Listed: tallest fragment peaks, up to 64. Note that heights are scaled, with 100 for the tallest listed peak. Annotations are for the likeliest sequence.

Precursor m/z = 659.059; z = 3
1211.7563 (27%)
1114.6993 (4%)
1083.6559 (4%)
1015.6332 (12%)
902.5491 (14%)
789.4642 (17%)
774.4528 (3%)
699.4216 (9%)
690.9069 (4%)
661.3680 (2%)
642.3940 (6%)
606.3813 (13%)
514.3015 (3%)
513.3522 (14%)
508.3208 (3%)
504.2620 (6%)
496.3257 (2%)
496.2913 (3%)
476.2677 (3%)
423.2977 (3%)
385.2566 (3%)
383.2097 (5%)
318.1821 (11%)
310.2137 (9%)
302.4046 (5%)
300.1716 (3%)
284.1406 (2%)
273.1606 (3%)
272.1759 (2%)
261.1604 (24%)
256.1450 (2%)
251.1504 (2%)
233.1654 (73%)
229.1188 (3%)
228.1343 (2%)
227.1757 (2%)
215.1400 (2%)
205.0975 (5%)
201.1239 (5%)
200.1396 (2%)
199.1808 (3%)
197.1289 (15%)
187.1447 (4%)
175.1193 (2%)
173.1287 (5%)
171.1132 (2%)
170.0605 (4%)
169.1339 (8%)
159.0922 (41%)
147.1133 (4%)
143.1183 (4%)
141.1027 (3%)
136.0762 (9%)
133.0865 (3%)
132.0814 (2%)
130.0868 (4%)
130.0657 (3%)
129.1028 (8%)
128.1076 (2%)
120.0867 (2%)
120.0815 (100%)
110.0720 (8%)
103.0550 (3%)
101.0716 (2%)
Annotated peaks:
120.0815,imm. F
129.1028,y1-H2O
130.0868,y1-NH3
143.1183,internal GI-CO
147.1133,y1
159.0922,imm. W
169.1339,internal PV-CO
171.1132,internal GI
197.1289,internal PV
199.1808,internal IL-CO
200.1396,y3-NH3++
205.0975,internal FG
227.1757,internal IL
233.1654,a2
256.1450,internal WP-CO
261.1604,b2
272.1759,internal IW-CO
284.1406,internal WP
300.1716,internal IW
310.2137,internal PVI
318.1821,internal LFG
383.2097,internal WPV
423.2977,internal PVIL
496.2913,internal IWPV
496.3257,y4-NH3
504.2620,internal FGIW
508.3208,y8++
513.3522,y4
606.3813,y10++
642.3940,y5
690.9069,y11-NH3++
699.4216,y11++
789.4642,y6
902.5491,y7
1015.6332,y8
1114.6993,y9
1211.7563,y10
Plausible peptides:
1. FLFGIWPVILFEPLRK | confident
Mods: none; Chemical formula: C102H151N21O19; Calculated monoisotopic mass: 1974.1495 Da; Explained intensity: 83%; Cleavages seen: 10 of 15; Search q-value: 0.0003; Protein match: Alkaline ceramidase 3 (ACER3, Q9NUN7); Residues: 251-266; Taxon: Homo sapiens; Precursor neutral mass: 1974.155 Da

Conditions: The sample was prepared from Homo sapiens. Sample details: strain: U2OS; material: cells; treatment: MG132 (proteasome inhibitor); dose: 10 µM; time: 4 h; medium: DMEM with 10% fetal bovine serum; extract: diGly (K-ε-GG) antibody enrichment; fraction: pool P2. The peptides result from digestion with trypsin. For these measurements the instrument was Q Exactive and fragmentation was done by HCD.